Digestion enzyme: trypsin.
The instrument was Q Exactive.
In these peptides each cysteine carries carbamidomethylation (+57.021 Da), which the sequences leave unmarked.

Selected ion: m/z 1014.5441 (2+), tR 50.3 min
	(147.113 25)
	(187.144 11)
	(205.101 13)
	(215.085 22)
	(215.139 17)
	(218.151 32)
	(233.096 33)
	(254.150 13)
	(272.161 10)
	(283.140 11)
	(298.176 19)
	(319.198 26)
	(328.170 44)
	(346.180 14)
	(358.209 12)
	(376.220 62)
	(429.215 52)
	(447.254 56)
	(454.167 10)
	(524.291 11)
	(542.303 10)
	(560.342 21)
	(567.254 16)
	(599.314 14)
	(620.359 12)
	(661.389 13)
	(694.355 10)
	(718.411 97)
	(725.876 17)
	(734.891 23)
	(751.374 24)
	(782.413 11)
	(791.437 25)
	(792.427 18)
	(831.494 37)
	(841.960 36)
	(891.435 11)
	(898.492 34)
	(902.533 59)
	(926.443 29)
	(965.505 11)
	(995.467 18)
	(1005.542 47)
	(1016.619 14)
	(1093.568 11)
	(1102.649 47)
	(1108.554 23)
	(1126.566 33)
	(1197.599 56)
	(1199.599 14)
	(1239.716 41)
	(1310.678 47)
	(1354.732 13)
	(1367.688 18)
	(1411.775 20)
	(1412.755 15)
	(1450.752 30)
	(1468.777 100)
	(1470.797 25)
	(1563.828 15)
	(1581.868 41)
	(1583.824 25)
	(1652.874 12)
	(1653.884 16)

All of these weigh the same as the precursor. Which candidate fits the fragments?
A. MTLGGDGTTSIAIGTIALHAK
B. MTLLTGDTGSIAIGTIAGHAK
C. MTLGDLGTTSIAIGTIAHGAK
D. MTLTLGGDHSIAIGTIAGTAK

D

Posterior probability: 0.99
Fragment assignments: y1 at 147.113, int. TL-CO at 187.144, a2 at 205.101, b2-H2O at 215.085, int. TL at 215.139, y2 at 218.151, b2 at 233.096, int. TLG-H2O at 254.150, int. TLG at 272.161, y3 at 319.198, b3-H2O at 328.170, b3 at 346.180, y4-H2O at 358.209, y4 at 376.220, b4-H2O at 429.215, y5 at 447.254, b5-H2O at 542.303, y6 at 560.342, y13^2 at 620.359, y7 at 661.389, y8 at 718.411, b15-H2O^2 at 725.876, b16-H2O^2 at 782.413, y17^2 at 791.437, y9 at 831.494, y18^2 at 841.960, y19^2 at 898.492, y10 at 902.533, b9 at 926.443, b10-H2O at 995.467, prec-H2O^2 at 1005.542, y12 at 1102.649, b11-H2O at 1108.554, b11 at 1126.566, b12 at 1197.599, y13 at 1239.716, b13 at 1310.678, y14 at 1354.732, b14 at 1367.688, y15 at 1411.775, b15-H2O at 1450.752, y16 at 1468.777, b16-H2O at 1563.828, y17 at 1581.868, b17 at 1652.874, b17 isotope at 1653.884